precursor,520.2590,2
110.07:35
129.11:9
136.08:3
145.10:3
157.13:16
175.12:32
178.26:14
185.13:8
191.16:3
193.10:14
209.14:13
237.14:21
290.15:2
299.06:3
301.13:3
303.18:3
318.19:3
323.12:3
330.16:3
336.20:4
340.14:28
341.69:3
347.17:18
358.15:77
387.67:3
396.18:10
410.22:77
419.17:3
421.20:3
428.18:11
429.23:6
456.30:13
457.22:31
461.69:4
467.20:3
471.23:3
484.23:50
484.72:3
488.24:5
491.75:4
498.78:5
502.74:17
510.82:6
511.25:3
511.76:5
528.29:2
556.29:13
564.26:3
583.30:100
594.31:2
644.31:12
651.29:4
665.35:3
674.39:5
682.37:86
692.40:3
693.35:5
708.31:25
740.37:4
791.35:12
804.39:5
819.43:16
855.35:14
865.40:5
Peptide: GYHVVHGDR [very high]
Modifications: none
Formula: C45H66N16O13
Theoretical neutral mass: 1038.4995 Da
Mass error: +3.8 ppm
Residues whose order the peaks leave open: none
Interpreted peaks: 110.07 (Imm-H), 136.08 (Imm-Y), 175.12 (y1), 193.10 (a2), 209.14 (internal HV-CO), 237.14 (internal HV), 290.15 (y2), 301.13 (internal YH), 330.16 (a3), 336.20 (internal HVV), 340.14 (b3-H2O), 341.69 (y6++), 347.17 (y3), 358.15 (b3), 410.22 (y7++), 429.23 (a4), 457.22 (b4), 467.20 (y4-NH3), 484.23 (y4), 491.75 (y8++), 511.25 (precursor-H2O++), 528.29 (a5), 556.29 (b5), 583.30 (y5), 665.35 (y6-NH3), 682.37 (y6), 693.35 (b6), 819.43 (y7), 865.40 (b8)
Likely co-fragmented peptide: ALM(+15.99)GSNM(+15.99)QR, 2+, precursor 520.24. Ions: 185.13 (b2), 303.18 (y2), 564.26 (y4), 651.29 (y5), 708.31 (y6), 855.35 (y7)

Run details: organism=Rhizobium etli CFN 42. Conditions of this sample: strain: CFN42; material: bacteroids from root nodules; setting: symbiosis with Phaseolus vulgaris; time: 18 days post-inoculation. The peptides come from proteins digested with trypsin. Tandem mass spectra were obtained on LTQ by means of HCD fragmentation.